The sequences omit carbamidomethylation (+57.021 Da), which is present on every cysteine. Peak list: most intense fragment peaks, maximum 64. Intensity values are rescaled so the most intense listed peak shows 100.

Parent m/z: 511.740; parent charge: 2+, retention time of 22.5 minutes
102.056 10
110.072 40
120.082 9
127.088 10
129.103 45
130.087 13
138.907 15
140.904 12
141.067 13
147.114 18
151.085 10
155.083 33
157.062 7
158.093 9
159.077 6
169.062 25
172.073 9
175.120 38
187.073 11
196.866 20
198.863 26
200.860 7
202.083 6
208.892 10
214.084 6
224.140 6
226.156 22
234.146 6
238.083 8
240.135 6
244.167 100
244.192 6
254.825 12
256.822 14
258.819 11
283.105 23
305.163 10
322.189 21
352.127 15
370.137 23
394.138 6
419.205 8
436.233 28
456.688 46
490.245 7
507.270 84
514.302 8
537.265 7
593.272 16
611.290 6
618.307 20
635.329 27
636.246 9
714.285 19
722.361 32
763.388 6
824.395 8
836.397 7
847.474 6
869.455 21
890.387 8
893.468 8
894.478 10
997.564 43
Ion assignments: 175.120 y1 +R | 322.189 y2 +F | 436.233 y3 +N | 507.270 y4 +A | 635.329 y5 +Q | 722.361 y6 +S | 836.397 y7 +N | 187.073 b2 +EG | 158.093 y1-17 | 305.163 y2-17 | 419.205 y3-17 | 490.245 y4-17 | 618.307 y5-17 | 169.062 b2-18 | 283.105 b3-18 | 370.137 b4-18 | 102.056 a1 | 159.077 a2 | 120.082 immonium F
Peptide: EGNSQANFR, 99%
Modified residues: none
Chemical formula: C41H63N15O16
Calculated mass: 1021.4577 Da
Matched intensity: 35%
Cleavages seen: 7 of 8
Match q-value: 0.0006
Species: Candida albicans
Observed mass: 1021.465 Da

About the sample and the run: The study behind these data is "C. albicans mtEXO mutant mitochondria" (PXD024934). The origin of the sample is Candida albicans. Experimental condition: material: isolated mitochondria; extract: FASP trypsin digest. Protease for the digest: trypsin. Spectra from LTQ Orbitrap Elite, fragmentation method HCD.